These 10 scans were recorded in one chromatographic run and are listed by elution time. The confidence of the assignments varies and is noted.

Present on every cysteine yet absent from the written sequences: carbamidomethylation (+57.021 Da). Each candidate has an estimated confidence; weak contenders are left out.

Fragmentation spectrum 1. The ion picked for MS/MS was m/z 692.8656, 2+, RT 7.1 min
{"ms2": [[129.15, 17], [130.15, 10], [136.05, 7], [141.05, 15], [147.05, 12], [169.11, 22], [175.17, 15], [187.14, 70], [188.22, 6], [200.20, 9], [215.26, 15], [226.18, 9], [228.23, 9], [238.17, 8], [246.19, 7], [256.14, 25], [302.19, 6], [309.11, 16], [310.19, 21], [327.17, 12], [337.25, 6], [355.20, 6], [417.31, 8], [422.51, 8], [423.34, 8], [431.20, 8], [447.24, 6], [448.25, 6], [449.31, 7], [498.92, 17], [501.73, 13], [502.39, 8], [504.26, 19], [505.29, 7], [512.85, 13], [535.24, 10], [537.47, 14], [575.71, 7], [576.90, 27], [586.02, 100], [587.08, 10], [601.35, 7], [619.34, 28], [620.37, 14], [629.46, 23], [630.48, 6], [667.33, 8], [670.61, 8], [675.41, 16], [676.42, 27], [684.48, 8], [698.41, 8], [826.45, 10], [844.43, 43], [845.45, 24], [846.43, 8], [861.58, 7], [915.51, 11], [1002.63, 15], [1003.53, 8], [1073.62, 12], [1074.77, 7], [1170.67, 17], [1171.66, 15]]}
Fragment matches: 129.15 [y1-H2O]; 136.05 [Y immonium]; 147.05 [y1]; 187.14 [a2]; 215.26 [b2]; 310.19 [y2]; 355.20 [a4]; 447.24 [y3]; 501.73 [y9++]; 504.26 [y4]; 505.29 [y4 iso1]; 537.47 [y10++]; 586.02 [y11++]; 601.35 [y5-H2O]; 619.34 [y5]; 826.45 [y7-H2O]; 844.43 [y7]; 845.45 [y7 iso1]; 915.51 [y8]; 1002.63 [y9]; 1003.53 [y9 iso1]; 1073.62 [y10]; 1074.77 [y10 iso1]; 1170.67 [y11]; 1171.66 [y11 iso1]
Proposed sequence: TLPASAPKN(deam)GHYK
Probability correct: 0.95
Close rivals: none found
Modifications: deamidation on N9
Mass error: +1.4 ppm
Backbone bonds with an ion: 10 of 12
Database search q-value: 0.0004
Neutral mass: 1383.717 Da

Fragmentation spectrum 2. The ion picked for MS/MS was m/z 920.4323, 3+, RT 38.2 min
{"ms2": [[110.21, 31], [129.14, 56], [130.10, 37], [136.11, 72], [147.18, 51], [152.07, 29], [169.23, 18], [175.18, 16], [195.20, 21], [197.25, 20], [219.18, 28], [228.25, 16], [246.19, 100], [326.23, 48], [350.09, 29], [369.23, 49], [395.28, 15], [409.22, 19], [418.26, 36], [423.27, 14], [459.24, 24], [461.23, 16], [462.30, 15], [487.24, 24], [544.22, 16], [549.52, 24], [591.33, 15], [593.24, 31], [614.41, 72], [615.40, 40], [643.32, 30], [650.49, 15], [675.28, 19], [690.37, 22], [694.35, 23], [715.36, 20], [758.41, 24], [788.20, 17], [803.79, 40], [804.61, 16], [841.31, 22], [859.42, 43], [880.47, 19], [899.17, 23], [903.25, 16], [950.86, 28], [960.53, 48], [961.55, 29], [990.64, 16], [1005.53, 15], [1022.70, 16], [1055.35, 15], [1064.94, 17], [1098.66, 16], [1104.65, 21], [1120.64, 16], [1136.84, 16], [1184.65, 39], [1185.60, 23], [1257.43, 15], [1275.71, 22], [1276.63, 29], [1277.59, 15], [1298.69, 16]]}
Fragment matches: 110.21 [H immonium]; 129.14 [y1-H2O]; 136.11 [Y immonium]; 147.18 [y1]; 219.18 [b2]; 228.25 [y2-H2O]; 246.19 [y2]; 350.09 [b3]; 418.26 [y4]; 459.24 [a4]; 487.24 [b4]; 544.22 [b5]; 549.52 [y11++]; 593.24 [b11++ or y12++]; 614.41 [y6]; 643.32 [b6]; 715.36 [y7]; 758.41 [b7 or y22+++]; 788.20 [y15++ or b14++]; 803.79 [y23+++]; 841.31 [b8-H2O]; 859.42 [b8]; 950.86 [y18++]; 960.53 [y10]; 961.55 [y10 iso1]; 1022.70 [b19++]; 1136.84 [y22++]; 1184.65 [y12]; 1185.60 [y12 iso1]; 1257.43 [b24++]; 1298.69 [y13]
Proposed sequence: M(ox)AMHGVDTPIDYLNSHGTSTPVGDVK as its M+1 isotope
Probability correct: 0.45
Close rivals: M(ox)AMHGVDTPIDYLN(deam)SHGTSTPVGDVK (0.10)
The 1 Da shift has two readings: isotope or deamidation.
Neutral mass: 2758.275 Da (M+1 peak)

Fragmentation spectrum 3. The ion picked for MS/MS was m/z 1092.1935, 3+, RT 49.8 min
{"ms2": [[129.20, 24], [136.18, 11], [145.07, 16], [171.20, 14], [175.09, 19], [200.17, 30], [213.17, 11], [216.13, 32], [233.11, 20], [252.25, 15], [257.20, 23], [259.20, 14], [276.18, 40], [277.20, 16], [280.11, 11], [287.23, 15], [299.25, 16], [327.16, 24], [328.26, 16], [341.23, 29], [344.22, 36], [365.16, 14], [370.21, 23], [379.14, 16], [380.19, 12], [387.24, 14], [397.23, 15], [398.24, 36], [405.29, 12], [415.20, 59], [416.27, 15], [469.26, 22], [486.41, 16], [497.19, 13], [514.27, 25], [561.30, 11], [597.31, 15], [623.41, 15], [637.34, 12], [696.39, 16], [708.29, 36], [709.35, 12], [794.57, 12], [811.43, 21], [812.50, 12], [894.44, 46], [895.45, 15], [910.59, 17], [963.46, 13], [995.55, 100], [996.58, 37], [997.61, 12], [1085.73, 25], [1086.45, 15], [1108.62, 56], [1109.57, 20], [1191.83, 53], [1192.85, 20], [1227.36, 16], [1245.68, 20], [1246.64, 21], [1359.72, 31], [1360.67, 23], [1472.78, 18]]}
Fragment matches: 145.07 [b2]; 175.09 [y1]; 216.13 [b3]; 259.20 [y2-NH3]; 276.18 [y2]; 327.16 [b4-NH3]; 344.22 [b4]; 387.24 [y3-H2O or a5]; 397.23 [b5-H2O]; 398.24 [b5-NH3]; 405.29 [y3]; 415.20 [b5]; 416.27 [b5 iso1]; 514.27 [b6]; 623.41 [y11++]; 637.34 [y5]; 708.29 [y6]; 709.35 [y6 iso1]; 794.57 [b15++]; 894.44 [y8]; 895.45 [y8 iso1]; 995.55 [y9]; 996.58 [y9 iso1]; 1085.73 [y19++]; 1086.45 [b11-H2O]; 1108.62 [y10]; 1109.57 [y10 iso1]; 1191.83 [y21++]; 1227.36 [y22++]; 1245.68 [y11]; 1359.72 [y12]; 1472.78 [y13]
Proposed sequence: SGAQAVCFAPDKQQVDVINHLTGEAMTETR as its M+1 isotope
Probability correct: 0.90
Close rivals: none found
Modifications: only the fixed ones
Backbone bonds with an ion: 20 of 29
Neutral mass: 3273.559 Da (M+1 peak)

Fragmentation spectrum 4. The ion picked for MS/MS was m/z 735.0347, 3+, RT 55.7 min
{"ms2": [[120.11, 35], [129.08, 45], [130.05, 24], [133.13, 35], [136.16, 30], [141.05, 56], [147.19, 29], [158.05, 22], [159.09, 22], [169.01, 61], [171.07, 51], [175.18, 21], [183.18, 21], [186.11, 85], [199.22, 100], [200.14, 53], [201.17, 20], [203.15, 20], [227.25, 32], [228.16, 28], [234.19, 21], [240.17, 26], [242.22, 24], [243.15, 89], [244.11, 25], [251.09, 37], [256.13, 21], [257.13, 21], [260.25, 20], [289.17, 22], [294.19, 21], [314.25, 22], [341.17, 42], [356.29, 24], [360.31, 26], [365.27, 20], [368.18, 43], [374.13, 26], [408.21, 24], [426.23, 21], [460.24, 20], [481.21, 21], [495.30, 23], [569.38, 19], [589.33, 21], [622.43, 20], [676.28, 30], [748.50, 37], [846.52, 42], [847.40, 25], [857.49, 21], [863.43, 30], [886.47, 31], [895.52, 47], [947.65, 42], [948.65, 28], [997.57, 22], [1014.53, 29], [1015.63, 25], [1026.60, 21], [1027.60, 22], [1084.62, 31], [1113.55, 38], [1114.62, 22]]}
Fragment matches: 120.11 [F immonium]; 175.18 [y1]; 183.18 [b3++]; 251.09 [b2]; 360.31 [y3]; 365.27 [b3]; 368.18 [b6++]; 460.24 [b4-H2O]; 589.33 [b10++ or b5-H2O]; 748.50 [y7]; 846.52 [b7-H2O]; 847.40 [b7-H2O iso1]; 863.43 [y15++]; 895.52 [y8]; 1026.60 [y9]; 1113.55 [y10]; 1114.62 [y10 iso1]
Proposed sequence: LHNIEQQ(deam)LLSMFGDTDGKR
Probability correct: 0.40
Close rivals: LHNIEQQLLSMFGDTDGKR as its M+1 isotope (0.35); LHNIEQ(deam)QLLSMFGDTDGKR (0.20)
Neutral mass: 2202.082 Da

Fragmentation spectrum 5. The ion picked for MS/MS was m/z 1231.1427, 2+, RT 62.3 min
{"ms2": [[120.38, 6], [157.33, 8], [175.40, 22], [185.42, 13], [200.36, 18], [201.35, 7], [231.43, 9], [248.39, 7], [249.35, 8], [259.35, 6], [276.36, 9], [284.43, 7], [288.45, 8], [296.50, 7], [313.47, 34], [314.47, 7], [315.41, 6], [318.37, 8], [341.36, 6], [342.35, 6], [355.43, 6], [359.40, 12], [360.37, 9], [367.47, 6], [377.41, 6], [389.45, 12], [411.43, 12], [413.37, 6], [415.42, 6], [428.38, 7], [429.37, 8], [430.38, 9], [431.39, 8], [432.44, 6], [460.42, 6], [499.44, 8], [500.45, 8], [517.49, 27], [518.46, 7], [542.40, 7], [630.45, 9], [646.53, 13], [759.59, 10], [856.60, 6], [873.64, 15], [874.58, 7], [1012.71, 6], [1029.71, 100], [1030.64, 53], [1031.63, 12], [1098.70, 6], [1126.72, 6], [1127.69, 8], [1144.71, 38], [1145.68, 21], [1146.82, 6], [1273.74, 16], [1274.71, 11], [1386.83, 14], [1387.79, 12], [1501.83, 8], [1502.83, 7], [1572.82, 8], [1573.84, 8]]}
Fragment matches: 120.38 [F immonium]; 175.40 [y1]; 185.42 [b2]; 288.45 [y2]; 313.47 [b3]; 389.45 [y3]; 460.42 [b4]; 499.44 [y4-H2O]; 500.45 [y4-NH3]; 517.49 [y4]; 518.46 [y4 iso1]; 630.45 [b6-H2O]; 646.53 [y5]; 759.59 [y6]; 856.60 [y7-NH3]; 873.64 [y7]; 874.58 [y7 iso1]; 1012.71 [y9-NH3]; 1029.71 [y9]; 1030.64 [y9 iso1]; 1126.72 [y10-H2O]; 1127.69 [y10-NH3]; 1144.71 [y10]; 1145.68 [y10 iso1]; 1273.74 [y11]; 1274.71 [y11 iso1]; 1386.83 [y12]; 1387.79 [y12 iso1]; 1501.83 [y13]; 1502.83 [y13 iso1]; 1572.82 [y14]; 1573.84 [y14 iso1]
Proposed sequence: LAQFTSLQADLEN(deam)GVNLEQTIR
Probability correct: 0.90
Close rivals: none found
Modifications: deamidation on N13
Mass error: +8.6 ppm
Backbone bonds with an ion: 16 of 21
Neutral mass: 2460.271 Da

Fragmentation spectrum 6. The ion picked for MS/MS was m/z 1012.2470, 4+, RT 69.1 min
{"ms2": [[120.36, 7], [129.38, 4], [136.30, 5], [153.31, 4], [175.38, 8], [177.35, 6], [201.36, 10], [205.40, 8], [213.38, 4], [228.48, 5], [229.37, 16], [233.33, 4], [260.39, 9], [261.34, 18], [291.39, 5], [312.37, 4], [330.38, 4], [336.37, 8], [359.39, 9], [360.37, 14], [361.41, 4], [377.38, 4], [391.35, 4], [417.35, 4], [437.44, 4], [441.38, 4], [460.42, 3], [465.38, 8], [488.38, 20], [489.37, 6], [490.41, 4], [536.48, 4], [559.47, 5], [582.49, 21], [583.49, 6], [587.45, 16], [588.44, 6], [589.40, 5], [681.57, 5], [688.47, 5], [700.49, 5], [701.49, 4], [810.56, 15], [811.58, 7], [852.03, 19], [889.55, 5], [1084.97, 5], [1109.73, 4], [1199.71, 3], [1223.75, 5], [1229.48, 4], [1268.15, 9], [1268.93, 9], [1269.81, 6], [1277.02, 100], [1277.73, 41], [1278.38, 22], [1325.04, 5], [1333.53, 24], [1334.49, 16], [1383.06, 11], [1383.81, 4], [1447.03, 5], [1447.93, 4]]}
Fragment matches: 120.36 [F immonium]; 136.30 [Y immonium]; 175.38 [y1]; 177.35 [a2]; 205.40 [b2]; 336.37 [b3]; 465.38 [b4]; 536.48 [a5]; 582.49 [y4]; 583.49 [y4 iso1]; 810.56 [y6]; 811.58 [y6 iso1]; 1109.73 [y9]; 1199.71 [y21++]; 1223.75 [y10]; 1277.02 [y23++]; 1333.53 [y24++]; 1383.06 [y25++]; 1447.03 [y26++]
Proposed sequence: GFMEVETPMMQVIPGGASARPFITHHNALDLDMYLR as its M+1 isotope
Probability correct: 0.70
Close rivals: GFMEVETPMMQVIPGGASARPFITHHN(deam)ALDLDMYLR (0.10)
The 1 Da shift has two readings: isotope or deamidation.
Neutral mass: 4044.959 Da (M+1 peak)

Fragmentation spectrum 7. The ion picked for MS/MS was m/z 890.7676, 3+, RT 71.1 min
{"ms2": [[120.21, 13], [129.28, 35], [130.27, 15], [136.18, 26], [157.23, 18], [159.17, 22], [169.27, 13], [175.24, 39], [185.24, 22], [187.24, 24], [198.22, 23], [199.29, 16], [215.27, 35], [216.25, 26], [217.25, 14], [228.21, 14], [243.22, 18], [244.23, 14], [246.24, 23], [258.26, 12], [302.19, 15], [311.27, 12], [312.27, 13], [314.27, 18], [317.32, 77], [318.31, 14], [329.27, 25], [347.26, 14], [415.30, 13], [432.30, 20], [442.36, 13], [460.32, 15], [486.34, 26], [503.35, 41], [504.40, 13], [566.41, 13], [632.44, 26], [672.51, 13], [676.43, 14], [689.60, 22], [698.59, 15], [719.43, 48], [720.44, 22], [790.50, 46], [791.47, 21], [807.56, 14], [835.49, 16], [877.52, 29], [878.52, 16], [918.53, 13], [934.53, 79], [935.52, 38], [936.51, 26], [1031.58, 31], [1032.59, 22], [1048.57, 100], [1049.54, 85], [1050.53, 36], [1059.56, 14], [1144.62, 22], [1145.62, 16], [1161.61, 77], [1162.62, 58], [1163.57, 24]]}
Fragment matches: 136.18 [Y immonium]; 157.23 [y1-H2O]; 159.17 [W immonium]; 175.24 [y1]; 215.27 [a2]; 228.21 [y2-H2O]; 243.22 [b2]; 246.24 [y2]; 317.32 [y3]; 415.30 [y4-NH3]; 432.30 [y4]; 486.34 [b4]; 503.35 [y5]; 504.40 [y5 iso1]; 632.44 [y6]; 672.51 [b5]; 698.59 [b11++]; 719.43 [y7]; 720.44 [y7 iso1]; 790.50 [y8]; 791.47 [y8 iso1]; 835.49 [b6]; 877.52 [y9]; 878.52 [y9 iso1]; 934.53 [y10]; 935.52 [y10 iso1]; 1031.58 [b8-H2O or y11-NH3]; 1048.57 [y11]; 1144.62 [y12-NH3]; 1145.62 [y12-NH3 iso1]; 1161.61 [y12]; 1162.62 [y12 iso1]
Proposed sequence: IEKDWYTLMNTIINGSASEADAAR as its M+1 isotope
Probability correct: 0.70
Close rivals: IEKDWYTLMN(deam)TIINGSASEADAAR (0.15)
Neutral mass: 2669.281 Da (M+1 peak)

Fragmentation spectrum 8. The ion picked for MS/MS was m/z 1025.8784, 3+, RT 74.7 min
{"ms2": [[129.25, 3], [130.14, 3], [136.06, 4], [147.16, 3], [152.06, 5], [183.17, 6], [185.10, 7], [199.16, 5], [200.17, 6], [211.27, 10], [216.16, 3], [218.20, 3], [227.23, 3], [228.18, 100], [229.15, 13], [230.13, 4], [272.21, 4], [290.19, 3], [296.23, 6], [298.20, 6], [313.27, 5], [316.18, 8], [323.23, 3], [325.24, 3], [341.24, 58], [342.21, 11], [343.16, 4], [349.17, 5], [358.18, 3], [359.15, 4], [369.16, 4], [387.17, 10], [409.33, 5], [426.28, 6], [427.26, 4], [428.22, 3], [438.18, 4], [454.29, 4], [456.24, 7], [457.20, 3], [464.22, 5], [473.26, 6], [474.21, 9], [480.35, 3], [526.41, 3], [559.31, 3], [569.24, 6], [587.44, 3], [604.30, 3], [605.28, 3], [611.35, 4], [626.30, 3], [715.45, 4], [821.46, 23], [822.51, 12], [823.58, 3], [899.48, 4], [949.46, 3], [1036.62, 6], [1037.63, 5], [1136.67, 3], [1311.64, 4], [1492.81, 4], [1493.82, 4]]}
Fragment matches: 147.16 [y1]; 211.27 [b2-NH3]; 218.20 [y2]; 228.18 [b2]; 313.27 [a3]; 323.23 [b3-H2O]; 341.24 [b3]; 349.17 [y3]; 454.29 [b4]; 464.22 [y4]; 611.35 [y5]; 821.46 [y7]; 899.48 [a9]; 949.46 [y8]; 1036.62 [y9]; 1037.63 [y9 iso1]; 1311.64 [y24++]; 1493.82 [y13]
Proposed sequence: LNLIPSMASIQTTLVNN(deam)EVSKPLFDMAK
Probability correct: 0.25
Close rivals: LNLIPSMASIQTTLVN(deam)NEVSKPLFDMAK (0.20); LNLIPSMASIQTTLVNNEVSKPLFDMAK as its M+1 isotope (0.15); LNLIPSMASIQ(deam)TTLVNNEVSKPLFDMAK (0.10)
Neutral mass: 3074.613 Da

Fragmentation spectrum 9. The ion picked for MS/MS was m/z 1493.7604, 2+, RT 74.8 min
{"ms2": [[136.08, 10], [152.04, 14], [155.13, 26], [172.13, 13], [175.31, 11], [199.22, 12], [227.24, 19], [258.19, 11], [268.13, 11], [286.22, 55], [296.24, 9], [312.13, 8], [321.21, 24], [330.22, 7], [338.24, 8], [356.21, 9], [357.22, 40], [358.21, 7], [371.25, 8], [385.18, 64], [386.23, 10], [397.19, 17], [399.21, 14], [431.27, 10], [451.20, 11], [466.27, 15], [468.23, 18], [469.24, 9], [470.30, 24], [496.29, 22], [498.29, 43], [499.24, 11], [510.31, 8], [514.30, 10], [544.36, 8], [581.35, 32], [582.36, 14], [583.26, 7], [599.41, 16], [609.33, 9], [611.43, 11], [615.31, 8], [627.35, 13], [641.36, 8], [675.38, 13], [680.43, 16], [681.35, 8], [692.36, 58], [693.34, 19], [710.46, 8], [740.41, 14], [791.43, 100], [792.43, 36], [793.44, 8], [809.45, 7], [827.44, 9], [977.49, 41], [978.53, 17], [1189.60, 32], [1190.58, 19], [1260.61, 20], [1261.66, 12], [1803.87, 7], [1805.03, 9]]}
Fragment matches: 136.08 [Y immonium]; 175.31 [y1]; 199.22 [a2]; 227.24 [b2]; 321.21 [y2-NH3]; 338.24 [y2 or b3-H2O]; 356.21 [b3]; 466.27 [y3]; 510.31 [b5]; 641.36 [b6]; 675.38 [y5-NH3]; 692.36 [y5]; 693.34 [y5 iso1]; 740.41 [b7]; 791.43 [y6]; 792.43 [y6 iso1]; 977.49 [y8]; 978.53 [y8 iso1]; 1189.60 [y10]; 1190.58 [y10 iso1]; 1260.61 [y11]; 1803.87 [y16]; 1805.03 [y16 iso1]
Proposed sequence: ILEPGMVLTVEPGLYIAPDADVPEQYR as its M+1 isotope
Probability correct: 0.70
Close rivals: none found
Neutral mass: 2985.506 Da (M+1 peak)

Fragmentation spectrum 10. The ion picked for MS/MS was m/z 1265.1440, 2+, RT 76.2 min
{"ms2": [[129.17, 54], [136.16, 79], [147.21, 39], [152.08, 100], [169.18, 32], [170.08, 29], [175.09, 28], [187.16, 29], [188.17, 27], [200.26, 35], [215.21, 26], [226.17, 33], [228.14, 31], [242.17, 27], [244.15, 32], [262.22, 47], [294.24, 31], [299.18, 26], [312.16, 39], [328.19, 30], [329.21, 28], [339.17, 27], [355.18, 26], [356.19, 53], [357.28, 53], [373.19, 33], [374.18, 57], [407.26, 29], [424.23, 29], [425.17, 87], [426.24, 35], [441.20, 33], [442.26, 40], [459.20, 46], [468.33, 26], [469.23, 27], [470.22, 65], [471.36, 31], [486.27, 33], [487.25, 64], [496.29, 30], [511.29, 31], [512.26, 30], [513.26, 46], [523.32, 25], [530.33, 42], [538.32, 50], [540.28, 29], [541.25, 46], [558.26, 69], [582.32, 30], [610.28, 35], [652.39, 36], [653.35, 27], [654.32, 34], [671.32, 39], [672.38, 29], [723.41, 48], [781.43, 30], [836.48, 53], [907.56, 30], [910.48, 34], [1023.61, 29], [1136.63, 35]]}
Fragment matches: 129.17 [y1-H2O]; 136.16 [Y immonium]; 147.21 [y1]; 242.17 [b3-H2O]; 262.22 [y2]; 356.19 [b4-H2O]; 374.18 [b4]; 407.26 [y3-H2O]; 425.17 [y3]; 426.24 [y3 iso1]; 469.23 [b5-H2O]; 470.22 [b5-NH3]; 487.25 [b5]; 538.32 [y4]; 540.28 [b6-H2O]; 541.25 [b6-NH3]; 558.26 [b6]; 652.39 [y5]; 654.32 [b7-NH3]; 671.32 [b7]; 781.43 [y6]; 910.48 [y7]; 1023.61 [y8]; 1136.63 [y9]
Proposed sequence: N(deam)GSNIALLNAMGHVIIEENLYDK
Probability correct: 0.75
Close rivals: NGSN(deam)IALLNAMGHVIIEENLYDK (0.15)
Positional isomers that this scan does not fully resolve.
Neutral mass: 2528.273 Da

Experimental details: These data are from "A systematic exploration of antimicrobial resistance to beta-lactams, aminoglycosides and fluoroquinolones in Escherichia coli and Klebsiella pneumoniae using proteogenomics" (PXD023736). Organism(s): Escherichia coli. Sample conditions: material: cell pellet; medium: Mueller-Hinton II broth; time: overnight culture. The proteins were cleaved with trypsin. MS2 spectra: HCD, acquired on Orbitrap Fusion Lumos. Fragments were measured at unit resolution, so match them within 0.5 m/z.